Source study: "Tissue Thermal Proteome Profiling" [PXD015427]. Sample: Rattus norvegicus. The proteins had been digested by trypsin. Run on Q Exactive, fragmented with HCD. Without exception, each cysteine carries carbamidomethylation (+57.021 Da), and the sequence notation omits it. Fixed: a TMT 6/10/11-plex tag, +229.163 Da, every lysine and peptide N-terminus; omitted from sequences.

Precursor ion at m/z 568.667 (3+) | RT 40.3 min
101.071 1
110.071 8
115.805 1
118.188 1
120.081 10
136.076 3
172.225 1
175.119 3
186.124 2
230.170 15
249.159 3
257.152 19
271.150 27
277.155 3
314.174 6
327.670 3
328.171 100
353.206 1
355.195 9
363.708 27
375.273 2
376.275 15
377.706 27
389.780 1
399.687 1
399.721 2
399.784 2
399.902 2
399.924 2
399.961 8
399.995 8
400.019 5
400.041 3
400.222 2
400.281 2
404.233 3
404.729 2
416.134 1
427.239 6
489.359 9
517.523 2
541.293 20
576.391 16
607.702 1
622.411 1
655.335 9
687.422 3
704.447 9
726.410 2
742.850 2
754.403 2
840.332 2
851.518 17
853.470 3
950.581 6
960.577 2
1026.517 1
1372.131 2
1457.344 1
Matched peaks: 376.275 [y1], 489.359 [y2], 576.391 [y3], 704.447 [y4], 851.518 [y5], 950.581 [y6], 404.233 [b2], 541.293 [b3], 271.150 [b3^2+], 655.335 [b4], 328.171 [b4^2+], 754.403 [b5], 377.706 [b5^2+], 853.470 [b6], 427.239 [b6^2+], 687.422 [y4-NH3], 726.410 [a5], 101.071 [imm Q], 110.071 [imm H], 120.081 [imm F], 230.170 [intact tag]
First choice: SSHNVVFQSLK (0.99)
Bonds covered: 9 of 10; Protein match: Interleukin-6 receptor subunit alpha (Il6r, P22273); Position in protein: 199-209; Stretches of unproven order: S1-S2